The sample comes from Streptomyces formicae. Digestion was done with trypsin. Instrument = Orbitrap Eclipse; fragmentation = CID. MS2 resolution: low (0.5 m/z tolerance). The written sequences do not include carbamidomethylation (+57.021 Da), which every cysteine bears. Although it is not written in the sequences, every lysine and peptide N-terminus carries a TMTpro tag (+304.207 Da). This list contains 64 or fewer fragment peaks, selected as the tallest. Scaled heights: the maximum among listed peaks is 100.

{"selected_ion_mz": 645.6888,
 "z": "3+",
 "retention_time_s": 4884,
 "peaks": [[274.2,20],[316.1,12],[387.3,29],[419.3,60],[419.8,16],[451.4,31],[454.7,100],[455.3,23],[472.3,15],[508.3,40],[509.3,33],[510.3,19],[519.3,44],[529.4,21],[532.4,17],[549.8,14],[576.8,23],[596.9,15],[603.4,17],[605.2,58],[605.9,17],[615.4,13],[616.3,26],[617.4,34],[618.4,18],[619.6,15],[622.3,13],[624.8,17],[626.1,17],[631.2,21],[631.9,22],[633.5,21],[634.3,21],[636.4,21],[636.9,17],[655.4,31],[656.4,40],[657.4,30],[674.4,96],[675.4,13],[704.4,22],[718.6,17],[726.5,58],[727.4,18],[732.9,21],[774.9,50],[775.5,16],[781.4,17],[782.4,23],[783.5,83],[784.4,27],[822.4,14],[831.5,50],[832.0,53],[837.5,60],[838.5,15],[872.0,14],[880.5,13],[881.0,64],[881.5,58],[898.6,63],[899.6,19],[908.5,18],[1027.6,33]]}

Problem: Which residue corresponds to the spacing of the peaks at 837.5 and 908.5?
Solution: The interval measures 71.0 and matches alanine (A), residue mass 71.0.

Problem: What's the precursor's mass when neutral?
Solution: M = (m/z − 1.00728) × 3 = 1934.045 Da.

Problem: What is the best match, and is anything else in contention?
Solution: LNAAYAEDGPELLVR
Certainty: 0.99
Competing matches: n/a

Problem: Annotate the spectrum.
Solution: 274.2 (y2), 387.3 (y3), 519.3 (b7²⁺), 532.4 (b2), 549.8 (y10²⁺), 576.8 (b8²⁺), 603.4 (b3), 605.2 (b9²⁺), 656.4 (b4-H2O), 674.4 (b4), 675.4 (b4 M+1), 718.6 (b11²⁺), 726.5 (y6), 727.4 (y6 M+1), 774.9 (b12²⁺), 783.5 (y7), 784.4 (y7 M+1), 822.4 (b13-H2O²⁺), 831.5 (b13²⁺), 837.5 (b5), 838.5 (b5 M+1), 872.0 (b14-H2O²⁺), 880.5 (a6 or y8-H2O), 881.0 (b14²⁺), 898.6 (y8), 899.6 (y8 M+1), 908.5 (b6), 1027.6 (y9)

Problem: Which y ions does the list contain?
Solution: y2, y3, y6, y7, y8, y9 and y10.

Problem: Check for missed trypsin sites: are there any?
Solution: Missed cleavages: none.

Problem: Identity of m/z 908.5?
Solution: Ion: b6. m/z: 908.5. Corresponds to the first 6 residues (LNAAYA), charge 1+.

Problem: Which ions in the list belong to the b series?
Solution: b2, b3, b4, b5, b6, b7, b8, b9, b11, b12, b13 and b14.